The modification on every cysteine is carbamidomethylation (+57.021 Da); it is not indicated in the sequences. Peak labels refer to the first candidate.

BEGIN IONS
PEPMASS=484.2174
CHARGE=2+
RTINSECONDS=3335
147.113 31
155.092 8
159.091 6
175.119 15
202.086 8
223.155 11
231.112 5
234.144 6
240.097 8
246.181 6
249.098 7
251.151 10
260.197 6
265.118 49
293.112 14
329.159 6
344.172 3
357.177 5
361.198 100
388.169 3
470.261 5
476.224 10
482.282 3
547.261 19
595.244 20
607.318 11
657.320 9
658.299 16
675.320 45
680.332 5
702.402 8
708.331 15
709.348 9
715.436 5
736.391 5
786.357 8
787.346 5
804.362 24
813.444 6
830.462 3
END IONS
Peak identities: y2 at 361.198; a2 at 265.118; y5 at 675.320; y6 at 804.362; y4 at 547.261; y5-NH3 at 658.299; y1 at 175.119; b2 at 293.112; y3 at 476.224; y6-H2O at 786.357; immonium W at 159.091; y5-H2O++ at 329.159; y2-NH3 at 344.172
Plausible peptides:
1) YEQADWR	99%
Modified residues: none | Elemental formula: C43H58N12O14 | Explained intensity: 59% | Bond coverage: 6 of 6 | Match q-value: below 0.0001 | Protein match: Uncharacterized protein (B9G79_09575, A0A1Z3N8P0) | Species: Bdellovibrio bacteriovorus
Probable co-eluting peptide: HQVDDLLK (2+), giving y1 at 147.113; y2 at 260.197; b5 at 595.244; y6 at 702.402; b6 at 708.331; y7 at 830.462

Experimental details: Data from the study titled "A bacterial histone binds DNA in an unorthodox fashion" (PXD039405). Enzyme used for proteolysis: trypsin. The spectra were recorded with HCD fragmentation.